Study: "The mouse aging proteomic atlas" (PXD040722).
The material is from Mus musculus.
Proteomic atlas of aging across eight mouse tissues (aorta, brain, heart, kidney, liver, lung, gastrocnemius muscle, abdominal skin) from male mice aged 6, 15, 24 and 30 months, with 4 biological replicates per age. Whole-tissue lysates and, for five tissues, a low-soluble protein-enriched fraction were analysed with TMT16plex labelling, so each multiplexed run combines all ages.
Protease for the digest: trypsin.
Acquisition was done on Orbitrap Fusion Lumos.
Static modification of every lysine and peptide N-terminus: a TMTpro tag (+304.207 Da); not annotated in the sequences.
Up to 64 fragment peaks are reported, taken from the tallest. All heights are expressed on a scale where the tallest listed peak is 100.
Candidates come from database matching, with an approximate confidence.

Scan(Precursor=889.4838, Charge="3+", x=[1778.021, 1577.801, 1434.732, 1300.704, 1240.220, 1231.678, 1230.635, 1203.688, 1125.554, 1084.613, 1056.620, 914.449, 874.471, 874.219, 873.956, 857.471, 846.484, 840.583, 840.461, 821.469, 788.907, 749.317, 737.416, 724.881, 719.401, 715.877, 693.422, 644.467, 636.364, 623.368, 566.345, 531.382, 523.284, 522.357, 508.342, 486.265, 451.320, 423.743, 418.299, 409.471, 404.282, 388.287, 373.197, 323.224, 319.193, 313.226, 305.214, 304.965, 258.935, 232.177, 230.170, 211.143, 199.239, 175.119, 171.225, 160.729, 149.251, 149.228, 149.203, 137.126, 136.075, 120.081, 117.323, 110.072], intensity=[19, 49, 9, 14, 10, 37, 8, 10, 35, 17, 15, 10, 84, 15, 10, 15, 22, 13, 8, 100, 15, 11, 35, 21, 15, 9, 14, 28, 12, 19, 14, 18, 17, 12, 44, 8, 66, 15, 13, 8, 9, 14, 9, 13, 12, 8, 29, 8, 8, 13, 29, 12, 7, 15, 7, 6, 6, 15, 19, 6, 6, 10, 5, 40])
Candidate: W[Dioxidation]ITHPLFSEELGVPTDGK
P(correct): 0.90
Elemental formula: C110[13C]14H190N24[15N]4O36; Precursor error: +1.8 ppm; Intensity explained: 53%; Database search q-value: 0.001; Protein match: tRNA pseudouridine synthase Pus10 (Pus10, Q9D3U0); Residues: 186-203; Protein's organism: Mus musculus
Peak assignments:
451.320: y1
508.342: y2
623.368: y3
821.469: y5
523.284: b1
636.364: b2
737.416: b3
874.471: b4
486.265: b5++
1084.613: b6
1231.678: b7
788.907: b10++
873.956: b12++
719.401: b3-H2O
1300.704: b8-H2O
846.484: a4
1056.620: a6
1203.688: a7
211.143: int(PL)
110.072: imm(H)
120.081: imm(F)
305.214: tag ion